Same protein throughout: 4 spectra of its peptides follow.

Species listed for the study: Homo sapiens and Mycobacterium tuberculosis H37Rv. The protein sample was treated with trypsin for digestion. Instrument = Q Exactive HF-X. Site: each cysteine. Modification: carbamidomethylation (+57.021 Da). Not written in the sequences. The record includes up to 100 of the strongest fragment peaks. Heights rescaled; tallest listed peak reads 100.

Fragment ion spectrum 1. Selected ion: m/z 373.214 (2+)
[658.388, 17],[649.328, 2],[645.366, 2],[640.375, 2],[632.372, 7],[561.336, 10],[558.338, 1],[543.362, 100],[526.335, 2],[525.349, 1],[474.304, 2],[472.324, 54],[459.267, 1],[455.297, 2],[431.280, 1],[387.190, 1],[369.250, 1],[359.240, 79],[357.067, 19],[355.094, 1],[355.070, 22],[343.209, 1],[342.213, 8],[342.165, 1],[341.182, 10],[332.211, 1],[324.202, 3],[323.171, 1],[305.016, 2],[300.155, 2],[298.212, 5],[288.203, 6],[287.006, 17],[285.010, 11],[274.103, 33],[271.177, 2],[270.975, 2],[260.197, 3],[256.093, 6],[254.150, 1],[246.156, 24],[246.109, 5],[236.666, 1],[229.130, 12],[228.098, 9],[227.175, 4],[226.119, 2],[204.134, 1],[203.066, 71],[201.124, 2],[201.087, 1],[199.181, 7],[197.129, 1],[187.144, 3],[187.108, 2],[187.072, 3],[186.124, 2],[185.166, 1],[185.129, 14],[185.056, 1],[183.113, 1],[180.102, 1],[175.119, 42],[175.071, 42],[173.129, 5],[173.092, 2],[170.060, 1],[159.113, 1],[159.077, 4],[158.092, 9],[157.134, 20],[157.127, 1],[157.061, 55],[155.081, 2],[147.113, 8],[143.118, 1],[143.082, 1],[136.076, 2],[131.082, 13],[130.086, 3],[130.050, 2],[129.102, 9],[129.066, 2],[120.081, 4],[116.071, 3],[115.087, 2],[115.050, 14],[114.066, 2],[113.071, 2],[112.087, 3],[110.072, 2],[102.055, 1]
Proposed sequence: SDALLAR (confident, 99%)
Fragment annotation: 112.09: R-NH3 immonium, 157.13: int. AL-CO, 158.09: y1-NH3, 159.08: int. DA-CO, 175.07: a2, 175.12: y1, 185.06: b2-H2O, 185.13: int. AL, 187.07: int. DA, 199.18: int. LL-CO, 203.07: b2, 227.18: int. LL, 229.13: y2-NH3, 236.67: y4++, 246.11: a3, 246.16: y2, 256.09: b3-H2O, 274.10: b3, 298.21: int. ALL, 300.16: int. DAL, 342.21: y3-NH3, 359.24: y3, 369.25: int. ALLA, 387.19: b4, 455.30: y4-NH3, 472.32: y4, 526.34: y5-NH3, 543.36: y5, 640.38: y6-H2O, 658.39: y6

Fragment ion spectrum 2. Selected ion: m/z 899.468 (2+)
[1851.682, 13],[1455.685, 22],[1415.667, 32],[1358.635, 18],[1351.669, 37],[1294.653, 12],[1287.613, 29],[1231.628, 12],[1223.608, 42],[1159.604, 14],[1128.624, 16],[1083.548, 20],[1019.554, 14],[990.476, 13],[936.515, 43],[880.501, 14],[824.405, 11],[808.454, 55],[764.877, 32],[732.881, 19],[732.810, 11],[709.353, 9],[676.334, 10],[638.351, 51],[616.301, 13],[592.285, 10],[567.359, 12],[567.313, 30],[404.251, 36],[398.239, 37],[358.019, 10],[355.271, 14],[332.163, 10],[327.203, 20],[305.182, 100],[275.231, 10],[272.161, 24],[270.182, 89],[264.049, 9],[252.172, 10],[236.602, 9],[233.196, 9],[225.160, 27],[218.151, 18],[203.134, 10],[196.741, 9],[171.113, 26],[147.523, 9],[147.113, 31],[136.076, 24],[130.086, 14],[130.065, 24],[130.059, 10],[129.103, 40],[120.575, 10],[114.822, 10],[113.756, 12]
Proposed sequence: IGVLGAGM[Oxidation]M[Oxidation]GAGIAYVSAK (confident, 99%)
Fragment annotation: 129.10: y1-H2O, 130.09: y1-NH3, 136.08: Y immonium, 147.11: y1, 171.11: b2, 218.15: y2, 252.17: b3-H2O, 270.18: b3, 305.18: y3, 327.20: int. GVLG, 404.25: y4, 567.31: y5, 638.35: y6, 732.88: y16-CH4SO++, 764.88: y16++, 808.45: y8, 936.52: y10, 990.48: b11, 1019.55: y11-CH4SO, 1083.55: y11, 1223.61: y13-CH4SO, 1231.63: b14, 1287.61: y13, 1294.65: y14-CH4SO, 1351.67: y15-CH4SO, 1358.64: y14, 1415.67: y15

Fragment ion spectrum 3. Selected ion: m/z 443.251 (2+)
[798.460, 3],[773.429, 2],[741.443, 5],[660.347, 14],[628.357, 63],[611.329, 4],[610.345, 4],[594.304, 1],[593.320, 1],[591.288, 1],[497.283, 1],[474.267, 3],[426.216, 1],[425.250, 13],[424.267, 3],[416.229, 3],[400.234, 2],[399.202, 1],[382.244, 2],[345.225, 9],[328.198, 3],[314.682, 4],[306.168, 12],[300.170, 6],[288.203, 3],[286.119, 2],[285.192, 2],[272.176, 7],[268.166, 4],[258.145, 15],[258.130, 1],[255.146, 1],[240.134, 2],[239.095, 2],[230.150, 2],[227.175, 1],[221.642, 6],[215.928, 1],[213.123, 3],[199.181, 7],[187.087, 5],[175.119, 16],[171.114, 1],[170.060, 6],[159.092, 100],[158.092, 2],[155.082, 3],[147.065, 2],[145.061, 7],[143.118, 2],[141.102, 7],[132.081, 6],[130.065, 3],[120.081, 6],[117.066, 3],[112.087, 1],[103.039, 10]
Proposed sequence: SGLWPGLR (confident, 99%)
Fragment annotation: 112.09: R-NH3 immonium, 117.07: a2, 143.12: int. GL-CO, 145.06: b2, 155.08: int. PG, 158.09: y1-NH3, 159.09: W immonium, 171.11: int. GL, 175.12: y1, 221.64: y4++, 230.15: a3, 240.13: b3-H2O, 258.15: b3, 268.17: int. PGL, 272.18: int. LW-CO, 288.20: y2, 300.17: int. LW, 306.17: y5-NH3++, 314.68: y5++, 328.20: y3-NH3, 345.23: y3, 424.27: y4-H2O, 425.25: y4-NH3, 426.22: b4-H2O, 611.33: y5-NH3, 628.36: y5, 741.44: y6, 798.46: y7

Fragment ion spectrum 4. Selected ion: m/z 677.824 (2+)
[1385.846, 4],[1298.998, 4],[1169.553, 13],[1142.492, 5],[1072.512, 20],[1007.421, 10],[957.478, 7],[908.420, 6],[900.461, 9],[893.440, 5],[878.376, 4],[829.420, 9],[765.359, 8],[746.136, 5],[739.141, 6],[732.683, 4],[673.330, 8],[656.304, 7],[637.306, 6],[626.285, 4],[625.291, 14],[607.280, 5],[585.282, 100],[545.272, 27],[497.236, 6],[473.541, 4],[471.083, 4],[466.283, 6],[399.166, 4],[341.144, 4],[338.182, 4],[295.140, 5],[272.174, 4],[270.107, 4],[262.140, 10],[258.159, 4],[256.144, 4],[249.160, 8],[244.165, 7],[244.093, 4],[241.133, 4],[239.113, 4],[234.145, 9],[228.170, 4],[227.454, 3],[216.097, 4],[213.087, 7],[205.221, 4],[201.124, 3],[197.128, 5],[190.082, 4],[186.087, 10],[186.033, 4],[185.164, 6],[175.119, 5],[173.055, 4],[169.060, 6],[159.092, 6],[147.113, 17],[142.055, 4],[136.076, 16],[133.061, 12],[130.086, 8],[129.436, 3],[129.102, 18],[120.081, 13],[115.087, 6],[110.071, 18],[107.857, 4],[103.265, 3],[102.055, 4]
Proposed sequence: ANPDGAGVQPWDK (confident, 99%)
Fragment annotation: 129.10: y1-H2O, 130.09: y1-NH3, 147.11: y1, 159.09: W immonium, 169.06: b2-NH3, 173.06: int. DG, 186.09: b2, 213.09: int. PD, 244.09: int. DGA, 262.14: y2, 270.11: int. PDG, 341.14: int. PDGA, 399.17: int. PWD, 497.24: int. PDGAGV, 545.27: y4, 585.28: y11++, 656.30: y5-NH3, 673.33: y5, 829.42: y7, 900.46: y8, 957.48: y9, 1072.51: y10, 1169.55: y11

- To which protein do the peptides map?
  Probable fatty oxidation protein FadB (fadB, O53872, Mycobacterium tuberculosis).

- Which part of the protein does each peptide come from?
  ANPDGAGVQPWDK (211-223), IGVLGAGMMGAGIAYVSAK (328-346), SDALLAR (386-392), SGLWPGLR (613-620).

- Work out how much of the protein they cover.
  Out of 720 residues, 47; that is 7%.